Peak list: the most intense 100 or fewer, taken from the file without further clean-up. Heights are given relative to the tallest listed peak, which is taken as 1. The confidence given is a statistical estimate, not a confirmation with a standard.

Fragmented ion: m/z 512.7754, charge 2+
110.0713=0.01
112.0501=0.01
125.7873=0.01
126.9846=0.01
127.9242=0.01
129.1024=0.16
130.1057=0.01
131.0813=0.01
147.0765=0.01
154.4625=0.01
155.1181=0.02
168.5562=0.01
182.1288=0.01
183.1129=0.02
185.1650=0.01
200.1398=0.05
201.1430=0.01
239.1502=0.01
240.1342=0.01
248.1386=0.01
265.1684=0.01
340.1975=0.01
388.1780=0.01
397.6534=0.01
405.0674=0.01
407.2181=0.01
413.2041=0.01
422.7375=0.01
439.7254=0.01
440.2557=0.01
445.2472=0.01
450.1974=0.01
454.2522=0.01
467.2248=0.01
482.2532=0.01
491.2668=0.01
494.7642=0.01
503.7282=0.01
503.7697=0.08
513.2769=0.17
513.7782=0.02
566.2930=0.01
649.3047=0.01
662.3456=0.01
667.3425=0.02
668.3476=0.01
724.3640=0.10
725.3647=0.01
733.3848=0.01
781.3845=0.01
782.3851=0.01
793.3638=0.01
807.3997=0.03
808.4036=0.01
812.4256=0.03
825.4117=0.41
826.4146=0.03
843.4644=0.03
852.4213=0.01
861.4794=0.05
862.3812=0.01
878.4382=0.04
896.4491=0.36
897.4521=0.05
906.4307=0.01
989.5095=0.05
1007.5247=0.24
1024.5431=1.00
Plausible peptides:
  KATGTVREY [0.99]
Share of listed intensity explained: 70% | Protein's organism: Homo sapiens
Explained peaks: 1024.5431: parent, 825.4117: y7, 896.4491: y8, 724.3640: y6, 503.7697: parent-H2O(2+), 897.4521: y8+i, 200.1398: b2, 878.4382: y8-H2O, 826.4146: y7+i, 807.3997: y7-H2O, 843.4644: b8, 667.3425: y5, 183.1129: b2-NH3, 182.1288: b2-H2O, 450.1974: y3-NH3, 566.2930: y4, 467.2248: y3, 725.3647: y6+i, 439.7254: y8-H2O(2+), 340.1975: b4-H2O, 808.4036: y7-H2O+i, 668.3476: y5+i, 201.1430: b2+i

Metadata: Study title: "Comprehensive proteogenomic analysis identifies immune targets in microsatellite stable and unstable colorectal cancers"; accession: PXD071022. Taxon: Homo sapiens. Undigested sample; no protease applied. Measured on Orbitrap Ascend.